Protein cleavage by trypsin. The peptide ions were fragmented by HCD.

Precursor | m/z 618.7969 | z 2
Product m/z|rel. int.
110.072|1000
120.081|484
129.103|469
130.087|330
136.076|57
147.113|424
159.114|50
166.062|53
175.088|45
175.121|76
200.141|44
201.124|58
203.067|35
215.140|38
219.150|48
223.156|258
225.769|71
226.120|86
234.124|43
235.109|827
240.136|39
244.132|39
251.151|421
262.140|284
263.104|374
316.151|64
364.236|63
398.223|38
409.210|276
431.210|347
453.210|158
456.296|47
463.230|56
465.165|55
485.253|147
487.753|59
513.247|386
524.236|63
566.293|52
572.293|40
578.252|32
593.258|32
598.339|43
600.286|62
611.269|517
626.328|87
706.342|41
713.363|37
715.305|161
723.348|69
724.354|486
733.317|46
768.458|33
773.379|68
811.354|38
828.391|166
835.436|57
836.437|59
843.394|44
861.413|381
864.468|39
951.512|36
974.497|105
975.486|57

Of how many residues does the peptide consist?
Number of residues: 10.

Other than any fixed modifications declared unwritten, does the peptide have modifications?
No, none.

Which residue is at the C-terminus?
Lysine, written K.

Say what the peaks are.
y1 147.113, y2 262.140, y3 409.210, y4 524.236, y5 611.269, y6 724.354, y7 861.413, y7^2+ 431.210, y8 974.497, y8^2+ 487.753, b2 263.104, b4 513.247, b5 626.328, b6 713.363, b7 828.391, y1-H2O 129.103, y1-NH3 130.087, y2-H2O 244.132, y5-H2O 593.258, y6-H2O 706.342, y7-H2O 843.394, a2 235.109, a4 485.253, a5 598.339, internal IS 201.124, internal SD 203.067, internal LH-CO 223.156, internal LH 251.151, internal ISD 316.151, internal LHI 364.236, internal FLH 398.223, internal HISD 453.210, internal SDFD 465.165, imm(H) 110.072, imm(F) 120.081

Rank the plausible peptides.
DFLHISDFDK
P(correct): 99%
Other possibilities: n/a

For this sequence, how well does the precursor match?
Calc. m/z 618.7984, error -2.4 ppm.

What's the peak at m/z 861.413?
Peak m/z 861.413 -> y7: the last 7 residues (HISDFDK), charge 1+.